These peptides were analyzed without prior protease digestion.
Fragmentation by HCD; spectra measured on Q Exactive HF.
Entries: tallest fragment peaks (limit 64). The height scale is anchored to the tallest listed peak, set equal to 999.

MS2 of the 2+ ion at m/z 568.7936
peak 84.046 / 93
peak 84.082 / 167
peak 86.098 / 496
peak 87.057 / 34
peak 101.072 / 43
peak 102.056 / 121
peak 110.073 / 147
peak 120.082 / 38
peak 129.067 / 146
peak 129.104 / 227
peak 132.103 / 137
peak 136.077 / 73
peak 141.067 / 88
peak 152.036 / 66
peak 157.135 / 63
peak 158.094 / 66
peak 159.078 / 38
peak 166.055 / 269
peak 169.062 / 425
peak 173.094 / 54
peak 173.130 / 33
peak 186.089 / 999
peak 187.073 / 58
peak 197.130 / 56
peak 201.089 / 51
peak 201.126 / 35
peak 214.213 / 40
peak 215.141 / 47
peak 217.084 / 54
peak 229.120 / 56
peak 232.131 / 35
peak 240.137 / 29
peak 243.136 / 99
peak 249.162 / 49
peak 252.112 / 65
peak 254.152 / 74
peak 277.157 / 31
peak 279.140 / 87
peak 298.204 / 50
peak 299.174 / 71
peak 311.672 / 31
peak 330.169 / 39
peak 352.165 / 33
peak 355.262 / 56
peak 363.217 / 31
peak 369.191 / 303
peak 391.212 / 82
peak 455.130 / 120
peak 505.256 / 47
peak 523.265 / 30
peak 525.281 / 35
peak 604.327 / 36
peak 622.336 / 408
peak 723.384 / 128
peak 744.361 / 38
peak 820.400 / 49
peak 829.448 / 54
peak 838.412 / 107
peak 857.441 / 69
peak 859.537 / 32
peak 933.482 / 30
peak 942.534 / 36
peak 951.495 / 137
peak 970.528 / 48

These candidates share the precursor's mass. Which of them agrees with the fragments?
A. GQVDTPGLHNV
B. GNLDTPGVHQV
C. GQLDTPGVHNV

C
Matches among the b and y ions: 4 for A, 1 for B and 10 for C.

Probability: 0.99
Explained peaks: 84.046 -> Q-NH3 immonium | 86.098 -> L/I immonium | 87.057 -> N immonium | 101.072 -> Q immonium | 110.073 -> H immonium | 158.094 -> a(2) | 169.062 -> b(2)-NH3 | 186.089 -> b(2) | 201.126 -> internal LD-CO | 217.084 -> internal DT | 229.120 -> internal LD | 232.131 -> y(2) | 252.112 -> internal HN | 254.152 -> internal PGV | 299.174 -> b(3) | 311.672 -> y(6)^2 | 330.169 -> internal LDT | 352.165 -> y(3)-NH3 | 369.191 -> y(3) | 391.212 -> internal PGVH | 505.256 -> internal PGVHN | 525.281 -> y(5) | 622.336 -> y(6) | 723.384 -> y(7) | 820.400 -> y(8)-H2O | 838.412 -> y(8) | 933.482 -> y(9)-H2O | 951.495 -> y(9)